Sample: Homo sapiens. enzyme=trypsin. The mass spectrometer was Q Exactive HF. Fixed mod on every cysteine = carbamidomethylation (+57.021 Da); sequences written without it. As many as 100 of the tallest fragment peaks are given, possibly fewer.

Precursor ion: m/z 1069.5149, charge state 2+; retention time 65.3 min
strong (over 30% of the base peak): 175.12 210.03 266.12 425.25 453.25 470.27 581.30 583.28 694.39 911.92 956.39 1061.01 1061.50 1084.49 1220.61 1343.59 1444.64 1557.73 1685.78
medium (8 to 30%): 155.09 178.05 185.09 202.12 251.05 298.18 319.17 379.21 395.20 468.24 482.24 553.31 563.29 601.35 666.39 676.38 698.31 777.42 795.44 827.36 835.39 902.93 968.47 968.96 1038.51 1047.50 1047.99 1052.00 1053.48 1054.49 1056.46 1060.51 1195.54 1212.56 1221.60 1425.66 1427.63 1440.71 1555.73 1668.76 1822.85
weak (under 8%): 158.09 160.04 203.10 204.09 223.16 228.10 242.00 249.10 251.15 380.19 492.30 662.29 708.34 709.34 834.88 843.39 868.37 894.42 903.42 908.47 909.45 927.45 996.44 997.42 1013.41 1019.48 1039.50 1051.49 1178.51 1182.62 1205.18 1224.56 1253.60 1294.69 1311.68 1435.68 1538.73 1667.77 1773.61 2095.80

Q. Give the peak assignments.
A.
- y_1 +R, 175.12
- y_3 +GY, 395.20
- y_4 +S, 482.24
- y_5 +T, 583.28
- y_6 +D, 698.31
- y_7 +E, 827.36
- y_8 +E, 956.39
- y_9 +K, 1084.49
- y_10 +Q, 1212.56
- y_11 +M, 1343.59
- y_12 +T, 1444.64
- y_13 +L, 1557.73
- y_14 +Q, 1685.78
- y_14++, 843.39
- y_15 +H, 1822.85
- y_15++, 911.92
- y_16++ +I, 968.47
- b_2 +TT, 203.10
- b_4 +IH, 453.25
- b_5 +Q, 581.30
- b_6 +L, 694.39
- b_7 +T, 795.44
- b_10 +MQK, 1182.62
- b_11 +E, 1311.68
- b_12 +E, 1440.71
- b_13 +D, 1555.73
- y_1-NH3, 158.09
- y_10-NH3, 1195.54
- y_14-H2O, 1667.77
- y_14-NH3, 1668.76
- y_14-NH3++, 834.88
- y_15-H2O++, 902.93
- y_15-NH3++, 903.42
- b_2-H2O, 185.09
- b_3-H2O, 298.18
- b_5-H2O, 563.29
- b_6-H2O, 676.38
- b_7-H2O, 777.42
- b_8-H2O, 908.47
- b_8-NH3, 909.45
- b_13-NH3, 1538.73
- a_4, 425.25
- a_5, 553.31
- a_6, 666.39
- prec-H2O++, 1060.51
- prec-NH3++, 1061.01
- internal IH-CO, 223.16
- internal IH, 251.15
- internal HQ, 266.12
- internal IHQ, 379.21
- internal IHQL, 492.30
- y_14-NH3++ iso1, 835.39
- y_16++ iso1, 968.96

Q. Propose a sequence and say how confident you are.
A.
- TTIHQLTMQKEEDTSGYR 0.99

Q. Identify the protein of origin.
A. Desmoplakin (DSP, P15924), residues 1375 to 1392.